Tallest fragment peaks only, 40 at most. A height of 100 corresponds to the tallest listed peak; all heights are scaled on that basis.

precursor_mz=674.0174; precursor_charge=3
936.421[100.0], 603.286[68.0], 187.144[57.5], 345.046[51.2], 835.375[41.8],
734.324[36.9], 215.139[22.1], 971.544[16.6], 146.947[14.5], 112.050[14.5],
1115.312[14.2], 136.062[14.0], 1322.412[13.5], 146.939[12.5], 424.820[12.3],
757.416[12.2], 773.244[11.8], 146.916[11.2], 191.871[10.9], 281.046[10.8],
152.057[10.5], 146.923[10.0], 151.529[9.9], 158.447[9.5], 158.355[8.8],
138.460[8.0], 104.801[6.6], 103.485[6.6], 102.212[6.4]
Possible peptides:
1. TLSDITLNLLTTMAENNR	0.90
Modifications: none
Theoretical neutral mass: 2019.0307 Da
Matched intensity: 55%
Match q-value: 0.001
Protein: Oligomycin sensitivity conferral protein (A0A913XFU3)
Taxon: Exaiptasia diaphana
Neutral mass: 2019.030 Da
Order taken from the database: T1-L2, S3-L9, A14-R18
Annotated peaks: 603.286 y5, 734.324 y6, 835.375 y7, 936.421 y8, 215.139 b2, 971.544 b9, 187.144 a2

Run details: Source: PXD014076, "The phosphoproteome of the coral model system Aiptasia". Organism: Exaiptasia diaphana. Sample conditions: material: whole anemones; extract: TiO2 phosphopeptide enrichment after high pH fractionation. Protease: trypsin. Note that fragments of known charge are reported as if singly charged.